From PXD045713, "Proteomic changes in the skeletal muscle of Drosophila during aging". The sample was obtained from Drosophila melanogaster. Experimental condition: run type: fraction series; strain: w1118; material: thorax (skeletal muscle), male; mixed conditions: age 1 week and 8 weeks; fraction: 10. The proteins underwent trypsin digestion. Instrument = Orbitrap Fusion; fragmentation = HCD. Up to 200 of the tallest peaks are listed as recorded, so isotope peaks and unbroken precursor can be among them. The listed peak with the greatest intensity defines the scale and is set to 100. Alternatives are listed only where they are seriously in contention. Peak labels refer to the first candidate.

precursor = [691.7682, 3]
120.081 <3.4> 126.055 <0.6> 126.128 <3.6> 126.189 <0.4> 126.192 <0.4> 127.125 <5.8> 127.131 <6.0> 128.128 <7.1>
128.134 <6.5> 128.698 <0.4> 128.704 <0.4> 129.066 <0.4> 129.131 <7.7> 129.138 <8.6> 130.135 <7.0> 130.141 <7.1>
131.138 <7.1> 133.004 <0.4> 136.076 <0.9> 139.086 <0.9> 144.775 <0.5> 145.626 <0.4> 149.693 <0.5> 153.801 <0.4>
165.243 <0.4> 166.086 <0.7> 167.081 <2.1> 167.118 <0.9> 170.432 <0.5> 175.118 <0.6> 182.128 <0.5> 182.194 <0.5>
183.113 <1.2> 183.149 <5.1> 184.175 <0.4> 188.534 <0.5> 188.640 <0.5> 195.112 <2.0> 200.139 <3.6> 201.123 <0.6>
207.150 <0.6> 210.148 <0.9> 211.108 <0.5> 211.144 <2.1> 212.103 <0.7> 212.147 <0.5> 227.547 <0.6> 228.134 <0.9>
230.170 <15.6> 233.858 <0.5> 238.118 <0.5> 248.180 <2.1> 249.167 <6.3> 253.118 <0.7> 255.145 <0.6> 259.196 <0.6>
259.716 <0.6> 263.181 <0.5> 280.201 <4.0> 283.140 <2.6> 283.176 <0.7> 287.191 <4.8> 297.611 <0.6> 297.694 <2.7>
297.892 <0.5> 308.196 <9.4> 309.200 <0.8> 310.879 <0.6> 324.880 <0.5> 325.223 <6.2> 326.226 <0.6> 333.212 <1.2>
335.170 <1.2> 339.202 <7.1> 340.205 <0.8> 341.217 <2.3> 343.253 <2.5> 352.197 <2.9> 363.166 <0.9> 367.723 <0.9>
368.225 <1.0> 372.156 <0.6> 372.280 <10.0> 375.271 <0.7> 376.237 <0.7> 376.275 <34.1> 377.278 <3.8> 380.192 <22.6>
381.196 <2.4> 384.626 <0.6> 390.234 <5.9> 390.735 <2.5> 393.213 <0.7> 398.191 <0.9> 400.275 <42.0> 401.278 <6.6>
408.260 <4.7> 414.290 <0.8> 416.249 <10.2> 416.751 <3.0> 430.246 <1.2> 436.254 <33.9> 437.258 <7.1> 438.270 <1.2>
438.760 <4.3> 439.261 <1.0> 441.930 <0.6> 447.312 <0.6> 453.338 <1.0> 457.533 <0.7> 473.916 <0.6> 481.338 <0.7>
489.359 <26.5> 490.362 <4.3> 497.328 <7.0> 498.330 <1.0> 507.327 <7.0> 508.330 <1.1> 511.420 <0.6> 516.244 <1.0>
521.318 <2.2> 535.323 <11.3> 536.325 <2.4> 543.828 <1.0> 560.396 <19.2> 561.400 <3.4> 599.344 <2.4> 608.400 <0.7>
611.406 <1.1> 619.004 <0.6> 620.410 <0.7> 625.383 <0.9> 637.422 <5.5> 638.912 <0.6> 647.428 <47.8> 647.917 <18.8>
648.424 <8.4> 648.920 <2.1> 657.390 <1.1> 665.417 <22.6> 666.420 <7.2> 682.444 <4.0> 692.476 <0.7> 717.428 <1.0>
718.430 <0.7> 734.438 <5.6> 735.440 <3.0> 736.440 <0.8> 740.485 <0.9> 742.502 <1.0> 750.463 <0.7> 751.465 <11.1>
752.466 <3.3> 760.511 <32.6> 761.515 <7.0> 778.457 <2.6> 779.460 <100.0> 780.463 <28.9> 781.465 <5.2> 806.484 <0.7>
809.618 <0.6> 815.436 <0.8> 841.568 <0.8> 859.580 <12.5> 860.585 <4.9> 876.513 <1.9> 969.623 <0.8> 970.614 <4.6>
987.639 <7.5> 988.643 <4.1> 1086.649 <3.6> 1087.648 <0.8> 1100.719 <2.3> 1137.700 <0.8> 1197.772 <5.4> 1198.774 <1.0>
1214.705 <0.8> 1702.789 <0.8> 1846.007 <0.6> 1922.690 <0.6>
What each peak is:
y1: 376.275
y1(2+): 188.640
y2: 489.359
y3: 560.396
y4: 647.428
y5: 760.511
y6: 859.580
y7: 987.639
y8: 1100.719
y9: 1197.772
y10(2+): 647.917
b1: 287.191
b2: 400.275
b3: 497.328
b5: 665.417
b6: 779.460
b7: 876.513
b9: 1086.649
b10: 1214.705
y5-H2O: 742.502
y6-H2O: 841.568
y7-H2O: 969.623
y7-NH3: 970.614
y10-H2O(2+): 638.912
a1: 259.196
a2: 372.280
a5: 637.422
a6: 751.465
int PP-CO: 167.118
int LS-H2O: 183.113
int LP-CO: 183.149
int PP: 195.112
int QV-CO: 200.139
int LS: 201.123
int LP: 211.144
int NP: 212.103
int QV: 228.134
int PAN: 283.140
int LPP: 308.196
int PIQ: 339.202
int IQV: 341.217
int PPAN: 380.192
int PPIQ: 436.254
int PIQV: 438.270
int PPIQV: 535.323
whole tag: 230.170
reporter ion: 126.128
reporter ion: 127.125
reporter ion: 127.131
reporter ion: 128.128
reporter ion: 128.134
reporter ion: 129.131
reporter ion: 129.138
reporter ion: 130.135
reporter ion: 130.141
reporter ion: 131.138
int LP iso1: 212.147
int LPP iso1: 309.200
int PIQ iso1: 340.205
y1 iso1: 377.278
int PPAN iso1: 381.196
b2 iso1: 401.278
int PPIQ iso1: 437.258
y2 iso1: 490.362
b3 iso1: 498.330
int PPIQV iso1: 536.325
y3 iso1: 561.400
y10(2+) iso1: 648.424
y10(2+) iso2: 648.920
b5 iso1: 666.420
a6 iso1: 752.466
y5 iso1: 761.515
b6 iso1: 780.463
b6 iso2: 781.465
y6 iso1: 860.585
y7 iso1: 988.643
b9 iso1: 1087.648
y9 iso1: 1198.774
Shortlist:
- [TMT6plex]-GLPPANPPIQVLSALK[TMT6plex] (99%)
Mods: a TMT 6/10/11-plex tag on the N-terminus and a TMT 6/10/11-plex tag on K16 | Formula: C91[13C]8H167N21[15N]2O24 | Mass error: +3.1 ppm | Share of listed intensity explained: 83% | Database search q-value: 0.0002